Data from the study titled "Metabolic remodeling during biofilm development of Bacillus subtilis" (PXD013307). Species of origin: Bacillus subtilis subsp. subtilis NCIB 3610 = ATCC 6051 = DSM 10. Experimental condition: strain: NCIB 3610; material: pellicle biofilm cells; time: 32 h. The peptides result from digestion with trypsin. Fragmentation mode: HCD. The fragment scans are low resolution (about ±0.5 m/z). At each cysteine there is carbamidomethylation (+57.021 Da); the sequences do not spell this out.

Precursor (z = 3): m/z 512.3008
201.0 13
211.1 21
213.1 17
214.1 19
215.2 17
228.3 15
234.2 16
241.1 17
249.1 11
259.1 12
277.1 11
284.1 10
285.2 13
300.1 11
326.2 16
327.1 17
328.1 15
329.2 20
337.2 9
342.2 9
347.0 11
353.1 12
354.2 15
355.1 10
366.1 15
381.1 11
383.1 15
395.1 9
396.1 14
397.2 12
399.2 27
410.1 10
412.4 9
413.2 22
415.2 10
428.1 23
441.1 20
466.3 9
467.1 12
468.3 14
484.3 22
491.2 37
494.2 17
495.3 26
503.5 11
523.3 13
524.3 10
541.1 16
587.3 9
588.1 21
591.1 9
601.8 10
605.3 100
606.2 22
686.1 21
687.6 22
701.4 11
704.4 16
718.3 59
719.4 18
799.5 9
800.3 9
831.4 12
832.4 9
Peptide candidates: {"TLNVLYLINGSISK": "secure, 99%"}
Molecular formula: C70H119N17O21
Calculated mass: 1533.8766 Da
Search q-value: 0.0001
From protein: Actin-like segregation protein (alfA, S5DTP8)
Protein's organism: Bacillus subtilis
Stretches of unproven order: T1-N3, L5-Y6, G10-S11, S13-K14
Peaks accounted for: y2 at 234.2, b3 at 329.2, y3 at 347.0, b4 at 428.1, y5 at 491.2, b5-H2O or b9^2 at 523.3, y6 at 605.3, y6 iso1 at 606.2, b6 at 704.4, y7 at 718.3, y7 iso1 at 719.4, y8 at 831.4